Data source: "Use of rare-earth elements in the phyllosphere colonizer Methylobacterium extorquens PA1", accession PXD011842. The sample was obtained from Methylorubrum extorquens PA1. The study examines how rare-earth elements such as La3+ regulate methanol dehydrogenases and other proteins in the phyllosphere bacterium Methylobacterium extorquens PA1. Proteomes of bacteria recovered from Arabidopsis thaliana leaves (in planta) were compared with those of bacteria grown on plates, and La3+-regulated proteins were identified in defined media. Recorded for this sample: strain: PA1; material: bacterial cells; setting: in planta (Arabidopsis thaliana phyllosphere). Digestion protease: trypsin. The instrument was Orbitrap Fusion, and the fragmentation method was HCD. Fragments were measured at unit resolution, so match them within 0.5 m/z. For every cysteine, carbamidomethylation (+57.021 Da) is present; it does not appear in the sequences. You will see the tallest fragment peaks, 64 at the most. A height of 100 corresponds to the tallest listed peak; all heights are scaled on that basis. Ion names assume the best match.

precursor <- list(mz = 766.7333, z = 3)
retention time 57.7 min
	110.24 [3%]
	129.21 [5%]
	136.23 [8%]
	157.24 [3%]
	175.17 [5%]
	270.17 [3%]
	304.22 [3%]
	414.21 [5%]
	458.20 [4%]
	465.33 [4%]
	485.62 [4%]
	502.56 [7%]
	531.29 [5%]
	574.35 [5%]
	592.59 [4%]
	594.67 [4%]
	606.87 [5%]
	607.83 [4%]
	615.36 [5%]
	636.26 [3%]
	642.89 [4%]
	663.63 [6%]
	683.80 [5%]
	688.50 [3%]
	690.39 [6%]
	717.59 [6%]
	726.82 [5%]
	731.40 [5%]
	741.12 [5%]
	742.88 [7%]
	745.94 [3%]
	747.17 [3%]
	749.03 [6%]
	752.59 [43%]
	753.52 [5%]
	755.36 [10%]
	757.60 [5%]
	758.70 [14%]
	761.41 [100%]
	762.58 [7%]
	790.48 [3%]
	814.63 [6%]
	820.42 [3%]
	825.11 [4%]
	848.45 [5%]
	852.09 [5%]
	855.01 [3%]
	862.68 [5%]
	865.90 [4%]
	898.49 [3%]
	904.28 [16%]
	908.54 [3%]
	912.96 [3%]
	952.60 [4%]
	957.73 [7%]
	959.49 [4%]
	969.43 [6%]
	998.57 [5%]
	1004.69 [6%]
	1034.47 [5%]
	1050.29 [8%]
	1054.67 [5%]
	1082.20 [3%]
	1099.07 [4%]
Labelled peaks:
ion	m/z
y1	175.17
y2	304.22
y11 2+	606.87
y19 2+	1050.29
b15 2+	848.45
b16 2+	912.96
b4-NH3	574.35
y17 2+ or b16-H2O 2+	904.28
Y immonium	136.23
Best match: [Carbamyl]-RYEVAPTPEATAPLREAVER (0.30)
Precursor neutral mass: 2297.178 Da